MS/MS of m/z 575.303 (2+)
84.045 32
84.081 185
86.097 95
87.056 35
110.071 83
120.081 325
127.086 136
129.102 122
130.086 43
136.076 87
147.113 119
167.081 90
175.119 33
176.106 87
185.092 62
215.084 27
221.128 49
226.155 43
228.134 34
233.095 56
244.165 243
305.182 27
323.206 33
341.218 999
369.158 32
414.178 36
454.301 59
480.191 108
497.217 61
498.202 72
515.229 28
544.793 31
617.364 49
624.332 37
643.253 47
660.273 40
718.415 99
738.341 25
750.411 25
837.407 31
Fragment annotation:
| m/z | ion |
|---|---|
| 147.113 | y1 +K |
| 244.165 | y2 +P |
| 341.218 | y3 +P |
| 454.301 | y4 +I |
| 617.364 | y5 +Y |
| 718.415 | y6 +T |
| 129.102 | y1-H2O |
| 130.086 | y1-NH3 |
| 226.155 | y2-H2O |
| 323.206 | y3-H2O |
| 414.178 | b3-H2O |
| 515.229 | b4-H2O |
| 84.045 | immonium E-H2O |
| 84.081 | immonium K-NH3 |
| 86.097 | immonium L/I |
| 136.076 | immonium Y |
Rank 1: [+43.0058]-EMKTYIPPK
Chance of being right: 99%
Mods: carbamylation on the N-terminus
Theoretical neutral mass: 1148.5900 Da
Share of listed intensity explained: 59%
Precursor neutral mass: 1148.591 Da

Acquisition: The sample comes from Homo sapiens. Experimental condition: strain: LoVo. Protein digestion was performed with trypsin. The spectra were recorded with HCD fragmentation.